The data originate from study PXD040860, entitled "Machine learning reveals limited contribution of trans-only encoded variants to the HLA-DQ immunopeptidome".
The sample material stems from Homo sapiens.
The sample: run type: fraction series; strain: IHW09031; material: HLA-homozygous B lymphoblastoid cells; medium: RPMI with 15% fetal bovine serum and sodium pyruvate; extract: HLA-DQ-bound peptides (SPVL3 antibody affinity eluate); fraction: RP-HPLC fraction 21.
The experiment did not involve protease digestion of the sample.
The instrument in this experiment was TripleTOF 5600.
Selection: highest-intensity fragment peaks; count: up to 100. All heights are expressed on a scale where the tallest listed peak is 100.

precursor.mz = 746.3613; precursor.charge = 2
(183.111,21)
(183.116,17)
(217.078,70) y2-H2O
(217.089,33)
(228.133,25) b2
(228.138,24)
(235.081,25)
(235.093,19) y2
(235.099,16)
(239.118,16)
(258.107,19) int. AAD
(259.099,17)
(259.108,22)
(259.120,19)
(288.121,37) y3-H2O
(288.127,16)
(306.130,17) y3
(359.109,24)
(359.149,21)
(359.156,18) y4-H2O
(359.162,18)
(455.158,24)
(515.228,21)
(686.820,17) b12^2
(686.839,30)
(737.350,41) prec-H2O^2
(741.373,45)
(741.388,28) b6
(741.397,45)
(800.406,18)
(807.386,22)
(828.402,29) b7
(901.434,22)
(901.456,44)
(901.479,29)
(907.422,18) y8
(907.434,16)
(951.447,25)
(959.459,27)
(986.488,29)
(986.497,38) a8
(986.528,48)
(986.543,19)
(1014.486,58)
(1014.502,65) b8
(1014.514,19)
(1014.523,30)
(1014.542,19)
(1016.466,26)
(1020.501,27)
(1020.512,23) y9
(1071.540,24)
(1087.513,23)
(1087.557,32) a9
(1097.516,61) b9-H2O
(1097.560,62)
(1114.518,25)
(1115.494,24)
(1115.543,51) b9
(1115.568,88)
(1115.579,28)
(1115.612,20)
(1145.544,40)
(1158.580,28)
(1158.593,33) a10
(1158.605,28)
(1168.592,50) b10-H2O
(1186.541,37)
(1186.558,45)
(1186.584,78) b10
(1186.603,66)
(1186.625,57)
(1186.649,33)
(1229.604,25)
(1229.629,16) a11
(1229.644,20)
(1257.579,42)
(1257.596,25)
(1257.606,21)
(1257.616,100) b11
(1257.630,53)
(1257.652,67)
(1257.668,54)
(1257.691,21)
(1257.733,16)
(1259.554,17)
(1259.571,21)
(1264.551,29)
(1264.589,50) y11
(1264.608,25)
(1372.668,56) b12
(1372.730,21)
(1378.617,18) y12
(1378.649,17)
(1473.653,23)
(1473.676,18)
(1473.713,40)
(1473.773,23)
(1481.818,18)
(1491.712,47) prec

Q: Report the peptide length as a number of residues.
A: A total of 13 residues.

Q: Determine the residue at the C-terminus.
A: That is threonine (T).

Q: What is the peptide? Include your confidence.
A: LNEDLRSWTAADT 99%

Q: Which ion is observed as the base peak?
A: mz=1257.616; ion=b11; description=the first 11 residues (LNEDLRSWTAA), charge 1+